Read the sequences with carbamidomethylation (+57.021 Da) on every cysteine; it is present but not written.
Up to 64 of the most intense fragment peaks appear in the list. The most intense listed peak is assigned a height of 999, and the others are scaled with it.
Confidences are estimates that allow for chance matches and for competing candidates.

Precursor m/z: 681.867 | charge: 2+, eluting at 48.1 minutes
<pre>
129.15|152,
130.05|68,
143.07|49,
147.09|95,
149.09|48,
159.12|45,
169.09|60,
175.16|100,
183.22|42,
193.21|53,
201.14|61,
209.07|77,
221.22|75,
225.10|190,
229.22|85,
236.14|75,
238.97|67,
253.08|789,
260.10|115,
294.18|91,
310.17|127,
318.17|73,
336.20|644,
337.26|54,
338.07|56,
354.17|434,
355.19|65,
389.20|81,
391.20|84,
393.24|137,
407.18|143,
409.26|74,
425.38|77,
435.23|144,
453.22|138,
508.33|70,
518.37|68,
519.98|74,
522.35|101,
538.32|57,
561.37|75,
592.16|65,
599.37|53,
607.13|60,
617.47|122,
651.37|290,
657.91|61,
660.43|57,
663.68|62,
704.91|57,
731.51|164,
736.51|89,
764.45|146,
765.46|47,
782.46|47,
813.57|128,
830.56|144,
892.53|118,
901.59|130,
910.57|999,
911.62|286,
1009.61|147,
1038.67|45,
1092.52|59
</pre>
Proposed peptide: DHTVPPVVEELK, 99%
Modified residues: none
Monoisotopic mass: 1361.7191 Da
Intensity explained: 59%
Stretches of unproven order: D1-H2, P6-V7
Peak identities:
m/z 129.15: y1-H2O
m/z 147.09: y1
m/z 225.10: a2
m/z 253.08: b2
m/z 260.10: y2
m/z 336.20: b3-H2O
m/z 354.17: b3
m/z 355.19: b3 isotope
m/z 389.20: y3
m/z 407.18: y7^2
m/z 435.23: b4-H2O
m/z 453.22: b4
m/z 518.37: y4
m/z 522.35: a5
m/z 599.37: y5-H2O
m/z 617.47: y5
m/z 813.57: y7
m/z 892.53: y8-H2O
m/z 910.57: y8
m/z 911.62: y8 isotope
m/z 1009.61: y9

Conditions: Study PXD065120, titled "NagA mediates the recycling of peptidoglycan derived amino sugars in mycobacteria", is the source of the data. The sample material stems from Mycolicibacterium smegmatis. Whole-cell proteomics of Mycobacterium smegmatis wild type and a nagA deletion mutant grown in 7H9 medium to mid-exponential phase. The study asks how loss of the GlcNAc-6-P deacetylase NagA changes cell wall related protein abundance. Recorded for this sample: material: whole cells; medium: Middlebrook 7H9; time: mid-exponential phase (OD600 0.8); genotype: wild type. Protein cleavage by trypsin. Instrument for these spectra: Orbitrap Fusion. Fragment masses are of low resolution, good to about 0.5 m/z.